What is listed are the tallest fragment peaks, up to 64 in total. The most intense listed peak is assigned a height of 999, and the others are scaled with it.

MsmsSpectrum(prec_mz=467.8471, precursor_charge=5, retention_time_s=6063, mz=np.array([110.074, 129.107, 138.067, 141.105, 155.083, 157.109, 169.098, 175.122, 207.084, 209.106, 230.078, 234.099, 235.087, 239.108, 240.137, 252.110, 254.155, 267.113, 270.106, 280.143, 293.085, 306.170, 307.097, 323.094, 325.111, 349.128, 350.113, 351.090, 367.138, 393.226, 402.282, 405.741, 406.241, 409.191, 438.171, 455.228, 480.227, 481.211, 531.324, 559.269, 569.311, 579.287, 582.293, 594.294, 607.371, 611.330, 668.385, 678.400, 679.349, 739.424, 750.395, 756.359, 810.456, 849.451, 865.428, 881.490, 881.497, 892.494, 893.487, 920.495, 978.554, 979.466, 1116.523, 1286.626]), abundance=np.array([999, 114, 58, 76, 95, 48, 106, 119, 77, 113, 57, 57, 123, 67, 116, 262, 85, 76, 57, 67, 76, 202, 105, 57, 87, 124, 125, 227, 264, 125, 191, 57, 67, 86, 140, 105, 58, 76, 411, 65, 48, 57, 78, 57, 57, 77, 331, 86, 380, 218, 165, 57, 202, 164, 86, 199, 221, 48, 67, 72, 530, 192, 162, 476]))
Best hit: HNDAPGVRPGDLGAPAAAHEVKR - 99%
PTMs: none
Chemical formula: C99H159N35O31
Precursor error: +2.1 ppm
Backbone bonds with an ion: 13 of 22
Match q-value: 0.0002
Order taken from the database: H1-N2, P5-D11, L12-G13, V21-K22
Interpreted peaks:
110.07  imm H
155.08  internal PG
157.11  y1-H2O
169.10  internal AP
175.12  y1
230.08  internal ND
234.10  b2-H2O
240.14  internal APA
252.11  b2
280.14  internal AAH
349.13  b3-H2O
350.11  b3-NH3
367.14  b3
402.28  y3
405.74  y7^2+
438.17  b4
531.32  y4
668.39  y5
739.42  y6
810.46  y7
881.50  y8
892.49  y18-NH3^2+
978.55  y9
1116.52  b11
1286.63  b13

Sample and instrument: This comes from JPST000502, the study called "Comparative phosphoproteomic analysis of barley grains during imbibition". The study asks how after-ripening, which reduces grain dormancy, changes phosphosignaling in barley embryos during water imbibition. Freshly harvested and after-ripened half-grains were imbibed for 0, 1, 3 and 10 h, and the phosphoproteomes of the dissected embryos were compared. Sample details: organism: Hordeum vulgare; strain: Golden Promise; material: embryo; extract: phosphopeptide enrichment (HAMMOC, titania). The proteins were cleaved with trypsin. Instrument used: TripleTOF 5600.